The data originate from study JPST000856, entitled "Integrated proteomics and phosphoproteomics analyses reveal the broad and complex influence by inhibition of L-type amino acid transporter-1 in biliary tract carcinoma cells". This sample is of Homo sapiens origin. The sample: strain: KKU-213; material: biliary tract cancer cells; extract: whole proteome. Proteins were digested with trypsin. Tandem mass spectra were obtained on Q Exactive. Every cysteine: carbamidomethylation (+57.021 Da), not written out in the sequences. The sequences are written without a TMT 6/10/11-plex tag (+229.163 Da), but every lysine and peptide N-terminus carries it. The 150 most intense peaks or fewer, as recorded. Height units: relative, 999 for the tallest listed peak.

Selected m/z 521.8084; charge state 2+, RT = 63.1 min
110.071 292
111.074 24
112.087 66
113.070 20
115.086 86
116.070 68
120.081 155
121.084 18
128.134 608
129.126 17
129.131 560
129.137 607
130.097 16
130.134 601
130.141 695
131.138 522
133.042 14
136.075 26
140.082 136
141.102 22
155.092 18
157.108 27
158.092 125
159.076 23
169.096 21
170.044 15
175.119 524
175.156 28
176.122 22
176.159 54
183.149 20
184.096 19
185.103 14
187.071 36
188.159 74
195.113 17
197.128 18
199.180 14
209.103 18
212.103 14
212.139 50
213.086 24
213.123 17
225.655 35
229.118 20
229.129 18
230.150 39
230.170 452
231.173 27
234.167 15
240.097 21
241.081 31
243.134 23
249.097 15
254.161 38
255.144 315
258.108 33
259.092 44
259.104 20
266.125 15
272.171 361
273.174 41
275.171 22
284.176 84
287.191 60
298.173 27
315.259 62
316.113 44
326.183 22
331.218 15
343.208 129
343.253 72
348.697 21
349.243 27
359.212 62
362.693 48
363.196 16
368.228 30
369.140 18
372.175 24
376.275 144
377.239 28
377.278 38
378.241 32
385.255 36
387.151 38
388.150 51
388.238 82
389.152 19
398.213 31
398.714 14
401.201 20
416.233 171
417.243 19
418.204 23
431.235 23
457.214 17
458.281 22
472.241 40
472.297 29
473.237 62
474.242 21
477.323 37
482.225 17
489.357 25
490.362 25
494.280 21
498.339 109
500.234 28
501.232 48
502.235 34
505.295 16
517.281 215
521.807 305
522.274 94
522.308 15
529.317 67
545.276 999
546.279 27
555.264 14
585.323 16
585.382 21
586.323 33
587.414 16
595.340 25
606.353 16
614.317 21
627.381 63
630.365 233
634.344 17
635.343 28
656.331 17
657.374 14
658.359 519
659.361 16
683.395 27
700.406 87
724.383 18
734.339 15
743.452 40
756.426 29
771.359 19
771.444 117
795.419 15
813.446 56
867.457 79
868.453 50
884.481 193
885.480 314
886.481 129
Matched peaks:
112.087	immonium R-17
128.134	tag reporter
129.126	tag reporter
129.131	tag reporter
129.137	tag reporter
130.134	tag reporter
130.141	tag reporter
131.138	tag reporter
157.108	y1-18
158.092	y1-17
175.119	y1
176.122	y1 13C
230.170	cleaved tag
231.173	cleaved tag 13C
241.081	internal EE-18
243.134	internal EI
254.161	y2-18
255.144	y2-17
259.092	internal EE
272.171	y2
273.174	y2 13C
287.191	b1
368.228	y3-17
372.175	internal EEI
385.255	y3
388.238	a2
416.233	b2
498.339	y4
517.281	a3
521.807	parent^2+
522.308	parent^2+ 13C
545.276	b3
546.279	b3 13C
627.381	y5
630.365	a4
658.359	b4
659.361	b4 13C
743.452	a5
756.426	y6
771.444	b5
Ranking:
* GEEIIPR, 0.50
* GEELLPR, 0.50
Measured neutral mass: 1041.602 Da